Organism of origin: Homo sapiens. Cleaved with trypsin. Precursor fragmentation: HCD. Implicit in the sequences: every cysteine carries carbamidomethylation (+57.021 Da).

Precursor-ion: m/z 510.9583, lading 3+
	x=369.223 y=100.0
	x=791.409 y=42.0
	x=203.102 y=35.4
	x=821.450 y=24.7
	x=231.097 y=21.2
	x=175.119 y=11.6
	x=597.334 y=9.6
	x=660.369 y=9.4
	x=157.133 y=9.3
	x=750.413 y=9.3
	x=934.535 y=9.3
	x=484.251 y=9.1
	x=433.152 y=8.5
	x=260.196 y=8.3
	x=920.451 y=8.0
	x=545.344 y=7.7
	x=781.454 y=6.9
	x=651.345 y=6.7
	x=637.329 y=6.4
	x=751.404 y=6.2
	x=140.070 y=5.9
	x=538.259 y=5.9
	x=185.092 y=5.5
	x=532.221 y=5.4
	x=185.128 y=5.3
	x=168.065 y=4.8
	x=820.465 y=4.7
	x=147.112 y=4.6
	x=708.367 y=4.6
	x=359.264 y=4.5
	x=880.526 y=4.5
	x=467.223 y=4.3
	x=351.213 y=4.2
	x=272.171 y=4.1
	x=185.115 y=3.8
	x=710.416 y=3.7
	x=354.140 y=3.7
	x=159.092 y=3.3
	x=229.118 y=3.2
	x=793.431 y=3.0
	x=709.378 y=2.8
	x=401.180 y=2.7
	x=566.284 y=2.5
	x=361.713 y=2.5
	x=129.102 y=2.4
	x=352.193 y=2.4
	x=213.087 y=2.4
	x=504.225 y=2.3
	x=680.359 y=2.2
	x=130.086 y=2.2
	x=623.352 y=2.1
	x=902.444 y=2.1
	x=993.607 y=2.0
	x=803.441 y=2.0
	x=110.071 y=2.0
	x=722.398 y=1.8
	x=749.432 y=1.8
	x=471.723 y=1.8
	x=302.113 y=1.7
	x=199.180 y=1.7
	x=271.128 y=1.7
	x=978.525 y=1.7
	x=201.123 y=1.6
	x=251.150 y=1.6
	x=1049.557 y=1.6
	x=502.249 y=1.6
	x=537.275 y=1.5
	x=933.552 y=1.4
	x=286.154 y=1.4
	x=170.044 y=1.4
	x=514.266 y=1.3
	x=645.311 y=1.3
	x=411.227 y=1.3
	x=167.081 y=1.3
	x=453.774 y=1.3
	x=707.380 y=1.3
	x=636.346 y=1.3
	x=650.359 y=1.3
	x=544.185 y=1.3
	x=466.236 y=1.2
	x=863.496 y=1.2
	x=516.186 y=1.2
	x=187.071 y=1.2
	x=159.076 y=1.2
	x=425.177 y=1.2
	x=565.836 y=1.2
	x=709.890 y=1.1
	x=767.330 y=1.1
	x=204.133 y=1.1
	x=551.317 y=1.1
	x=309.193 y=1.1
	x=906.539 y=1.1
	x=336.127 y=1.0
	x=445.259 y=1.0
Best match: LASQ[Deamidated]HLVAILDPPR
Confidence: very strong
Modifications: deamidation on Q4 | Elemental formula: C69H115N19O20 | Calculated monoisotopic mass: 1529.8566 Da | Precursor mass error: -2.3 ppm | Organism: Homo sapiens
Ions assigned:
110.071: Imm-H
157.133: a_2
159.076: AS internal
175.119: y_1
185.092: DP-CO internal
185.115: y_3^2
185.128: b_2
201.123: LD-CO internal
213.087: DP internal
229.118: LD internal
251.150: HL internal
272.171: y_2
336.127: SQ[Deamidated]H-H2O internal
351.213: y_3-H2O
352.193: y_3-NH3
354.140: SQ[Deamidated]H internal
369.223: y_3
411.227: b_8^2
425.177: ASQ[Deamidated]H internal
466.236: y_4-H2O
467.223: y_4-NH3
484.251: y_4
538.259: b_5
565.836: y_10^2
597.334: y_5
623.352: a_6
651.345: b_6
710.416: y_6
750.413: b_7
781.454: y_7
803.441: b_8-H2O
821.450: b_8
863.496: y_8-NH3
880.526: y_8
906.539: a_9
934.535: b_9
993.607: y_9